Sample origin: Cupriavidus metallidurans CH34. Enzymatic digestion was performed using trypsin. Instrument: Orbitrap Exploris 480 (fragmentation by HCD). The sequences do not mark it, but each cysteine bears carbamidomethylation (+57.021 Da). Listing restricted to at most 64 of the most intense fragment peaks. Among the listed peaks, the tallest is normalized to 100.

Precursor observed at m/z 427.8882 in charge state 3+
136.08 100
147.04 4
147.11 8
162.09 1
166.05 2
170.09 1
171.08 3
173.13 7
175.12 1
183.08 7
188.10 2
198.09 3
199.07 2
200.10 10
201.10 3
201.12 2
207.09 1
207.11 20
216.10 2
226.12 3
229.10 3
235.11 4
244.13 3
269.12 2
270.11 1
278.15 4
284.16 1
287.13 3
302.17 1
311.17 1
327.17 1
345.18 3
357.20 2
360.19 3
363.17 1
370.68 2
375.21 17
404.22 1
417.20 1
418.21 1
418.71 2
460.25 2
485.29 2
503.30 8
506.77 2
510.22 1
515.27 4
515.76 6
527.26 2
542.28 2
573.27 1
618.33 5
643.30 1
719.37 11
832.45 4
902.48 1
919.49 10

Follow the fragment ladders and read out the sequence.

Precursor (3+) at m/z 427.8882: neutral mass 1280.643 Da.

y series (read from the C-terminus; start 19.018, water plus a proton):
y1 147.11: +128.09 = K
y2 278.15: +131.04 = M
y3 375.21: +97.06 = P
y4 503.30: +128.09 = K
y5 618.33: +115.03 = D
y6 719.37: +101.04 = T
y7 832.45: +113.08 = L/I
y8 919.49: +87.04 = S
Subtracting the last y ion from MH+: 362.16 = unidentified residues

b ions in order from the N-terminus, measured from a proton (1.007):
b2 235.11: +234.10 = a mass that would fit A + Y, or F + S, or H + P
b3 363.17: +128.06 = Q

Reading, N- to C-terminus: [234.10 Da]QSLTDKPMK (unresolved stretches are given as masses). Read L as L or I.

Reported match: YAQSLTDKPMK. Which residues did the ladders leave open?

234.10 Da is YA, whose residues add up to 234.100.
Calculated mass 1280.643 Da; observed 1280.643 Da.

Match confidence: firm, 99%
Fragment assignments: 136.08 -> imm Y | 207.11 -> a2 | 375.21 -> y3 | 719.37 -> y6 | 919.49 -> y8 | 200.10 -> internal AQ | 147.11 -> y1 | 503.30 -> y4 | 173.13 -> internal SL-28 | 515.76 -> y9-17(2+) | 618.33 -> y5 | 235.11 -> b2 | 515.27 -> y9-18(2+) | 832.45 -> y7 | 278.15 -> y2 | 201.10 -> internal PM-28 | 244.13 -> internal DK | 198.09 -> internal QS-18 | 345.18 -> internal TDK | 360.19 -> y6(2+) | 229.10 -> internal PM | 287.13 -> internal AQS | 357.20 -> y3-18 | 201.12 -> internal SL | 188.10 -> y3(2+) | 269.12 -> internal AQS-18 | 216.10 -> internal QS | 460.25 -> y8(2+) | 417.20 -> internal SLTD | 363.17 -> b3 | 302.17 -> internal SLT | 327.17 -> internal TDK-18 | 284.16 -> internal SLT-18